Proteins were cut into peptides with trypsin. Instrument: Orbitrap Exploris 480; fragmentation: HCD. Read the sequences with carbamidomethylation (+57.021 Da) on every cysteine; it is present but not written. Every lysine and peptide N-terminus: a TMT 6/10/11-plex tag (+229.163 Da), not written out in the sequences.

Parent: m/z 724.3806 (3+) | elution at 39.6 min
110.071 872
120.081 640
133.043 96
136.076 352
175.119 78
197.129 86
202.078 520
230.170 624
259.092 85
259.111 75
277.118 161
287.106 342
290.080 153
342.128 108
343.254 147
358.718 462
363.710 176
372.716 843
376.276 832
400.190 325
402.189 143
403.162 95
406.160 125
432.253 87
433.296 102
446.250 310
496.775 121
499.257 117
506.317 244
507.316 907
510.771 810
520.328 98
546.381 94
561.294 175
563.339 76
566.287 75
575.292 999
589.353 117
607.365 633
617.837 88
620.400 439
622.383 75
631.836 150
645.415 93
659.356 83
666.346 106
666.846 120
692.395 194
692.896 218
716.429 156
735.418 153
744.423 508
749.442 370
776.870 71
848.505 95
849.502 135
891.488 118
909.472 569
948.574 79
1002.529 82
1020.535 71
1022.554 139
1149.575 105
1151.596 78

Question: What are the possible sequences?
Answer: LYTHFEEICEIMK
Conf.: almost certain, 99%

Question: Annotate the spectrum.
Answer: 110.07 [imm(H)], 120.08 [imm(F)], 133.04 [imm(C(cam))], 136.08 [imm(Y)], 230.17 [tag ion], 259.09 [int(EE)], 277.12 [int(FE)], 290.08 [int(CE)], 343.25 [b1], 363.71 [b4-H2O++], 372.72 [b4++], 376.28 [y1], 403.16 [int(EIC)], 406.16 [int(FEE)], 446.25 [b5++], 506.32 [b2], 507.32 [y2], 510.77 [b6++], 566.29 [b7-H2O++], 575.29 [b7++], 589.35 [b3-H2O], 607.37 [b3], 620.40 [y3], 631.84 [b8++], 716.43 [a4], 744.42 [b4], 749.44 [y4], 891.49 [b5], 909.47 [y5], 1002.53 [b6-H2O], 1020.54 [b6], 1022.55 [y6], 1149.58 [b7], 1151.60 [y7]

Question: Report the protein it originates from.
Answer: Phosphomethylpyrimidine synthase (thiC, A0AAD1DWB7, Chryseobacterium indologenes), residues 354 to 366; it is shared, with other genes numbering 1.